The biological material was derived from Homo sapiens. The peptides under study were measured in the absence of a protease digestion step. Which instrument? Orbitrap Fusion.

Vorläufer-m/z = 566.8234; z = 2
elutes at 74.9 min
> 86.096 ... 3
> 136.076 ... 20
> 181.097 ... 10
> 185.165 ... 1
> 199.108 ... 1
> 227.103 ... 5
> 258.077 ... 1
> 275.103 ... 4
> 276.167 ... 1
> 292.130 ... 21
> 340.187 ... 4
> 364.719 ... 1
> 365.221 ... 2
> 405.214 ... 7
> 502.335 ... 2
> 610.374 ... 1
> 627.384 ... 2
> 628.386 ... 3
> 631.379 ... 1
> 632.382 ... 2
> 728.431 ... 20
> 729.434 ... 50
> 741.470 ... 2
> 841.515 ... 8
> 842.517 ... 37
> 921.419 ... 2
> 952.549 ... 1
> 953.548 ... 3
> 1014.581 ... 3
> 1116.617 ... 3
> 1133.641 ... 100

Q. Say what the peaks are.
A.
m/z 276.167: y2
m/z 502.335: y4
m/z 631.379: y5
m/z 728.431: y6
m/z 364.719: y6++
m/z 841.515: y7
m/z 292.130: b2
m/z 405.214: b3
m/z 952.549: y8-NH3
m/z 275.103: b2-NH3
m/z 340.187: int(LPE)
m/z 86.096: imm L/I
m/z 136.076: imm Y

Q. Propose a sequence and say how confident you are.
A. YQLPEILRT (prob. 0.99)

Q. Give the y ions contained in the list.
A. y2, y4, y5, y6 and y7.

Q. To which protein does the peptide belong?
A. ATP-dependent DNA/RNA helicase DHX36 (DHX36, Q9H2U1), residues 626 to 634.

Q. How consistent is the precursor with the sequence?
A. Against the calculated m/z of 566.8217, the error is +3.0 ppm.

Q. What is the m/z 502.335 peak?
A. The identity of the m/z 502.335 peak is y4: the last 4 residues (ILRT), charge 1+.